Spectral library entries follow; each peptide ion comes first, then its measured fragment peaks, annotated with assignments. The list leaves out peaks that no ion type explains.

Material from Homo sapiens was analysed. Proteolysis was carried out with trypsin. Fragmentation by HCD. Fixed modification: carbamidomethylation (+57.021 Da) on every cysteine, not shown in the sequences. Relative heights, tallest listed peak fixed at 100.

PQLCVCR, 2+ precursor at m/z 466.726
101.071/10 = imm Q
133.043/8 = imm C(cam)
158.092/4 = y1-NH3
175.119/18 = y1
198.123/22 = a2
226.118/51 = b2
318.122/10 = y2-NH3
335.148/12 = y2
339.201/5 = b3
434.217/12 = y3
458.210/19 = precursor-NH3++
577.221/4 = y4-NH3
594.246/43 = y4
707.331/100 = y5
818.364/29 = y6-NH3
835.388/59 = y6
Estimated confidence: 99%

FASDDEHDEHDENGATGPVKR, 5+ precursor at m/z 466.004
102.055/2 = imm E
110.071/8 = imm H
120.081/100 = imm F
175.119/2 = y1
191.117/25 = a2
219.112/11 = b2
250.170/7 = y4++
278.681/6 = y5++
329.204/8 = y6++
462.602/2 = precursor-NH3^5
470.564/2 = y13+++
499.334/8 = y4
554.586/2 = y15+++
556.354/7 = y5
572.289/6 = y11++
635.946/7 = y17+++
657.400/5 = y6
674.289/6 = y18+++
703.302/8 = y19+++
Estimated confidence: 99%

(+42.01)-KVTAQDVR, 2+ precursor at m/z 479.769
158.092/9 = y1-NH3
171.112/23 = b1
175.118/37 = y1
201.122/4 = int. VT
242.186/7 = a2
244.091/3 = int. QD
257.159/5 = y2-NH3
270.181/3 = b2
274.186/100 = y2
389.213/4 = y3
416.177/8 = int. TAQD
471.259/16 = precursor-NH3++
517.274/5 = y4
588.307/18 = y5
668.327/13 = b6-NH3
672.326/5 = y6-NH3
685.351/8 = b6
689.355/91 = y6
788.422/39 = y7
Estimated confidence: 99%

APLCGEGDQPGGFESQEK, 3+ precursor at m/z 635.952
101.072/13 = imm Q
102.056/9 = imm E
120.082/22 = imm F
129.103/20 = y1-H2O
130.087/11 = y1-NH3
133.044/4 = imm C(cam)
141.103/5 = a2
147.114/21 = y1
155.082/13 = int. PG
169.098/5 = b2
173.057/7 = int. GD
187.072/6 = int. GE
212.104/8 = int. PGG
216.099/3 = int. SQ
244.095/5 = int. DQ
258.145/9 = y2-H2O
276.157/8 = y2
277.118/5 = int. FE
282.182/7 = b3
347.103/7 = int. CGE
359.121/4 = int. GEGD
371.178/6 = int. PLC
442.213/18 = b4
488.216/6 = int. PGGFE
489.732/100 = y9++
491.249/24 = y4
544.754/4 = y10-H2O++
557.239/5 = int. PLCGE
602.281/8 = y5-H2O
620.290/25 = y5
628.278/17 = b6
685.301/9 = b7
767.356/12 = y6
782.316/6 = b8-H2O
800.327/33 = b8
824.381/34 = y7
881.405/52 = y8
900.386/4 = a9
910.373/9 = b9-H2O
911.358/9 = b9-NH3
928.385/33 = b9
978.457/57 = y9
Estimated confidence: 99%

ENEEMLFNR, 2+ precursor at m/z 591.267
120.081/13 = imm F
158.093/3 = y1-NH3
175.119/22 = y1
216.098/6 = a2
226.082/34 = b2-H2O
227.066/6 = b2-NH3
241.082/12 = int. EE-H2O
244.093/15 = b2
259.092/14 = int. EE
272.136/11 = y2-NH3
289.162/31 = y2
355.125/29 = b3-H2O
356.112/5 = b3-NH3
372.123/4 = int. EEM-H2O
373.135/7 = b3
390.133/4 = int. EEM
419.203/10 = y3-NH3
436.230/91 = y3
484.168/39 = b4-H2O
504.175/8 = int. NEEM
532.290/6 = y4-NH3
549.315/87 = y4
615.210/6 = b5-H2O
663.331/5 = y5-NH3
680.355/100 = y5
791.386/9 = y6-H2O
809.397/53 = y6
920.429/9 = y7-H2O
938.440/41 = y7
1052.476/3 = y8
Estimated confidence: 99%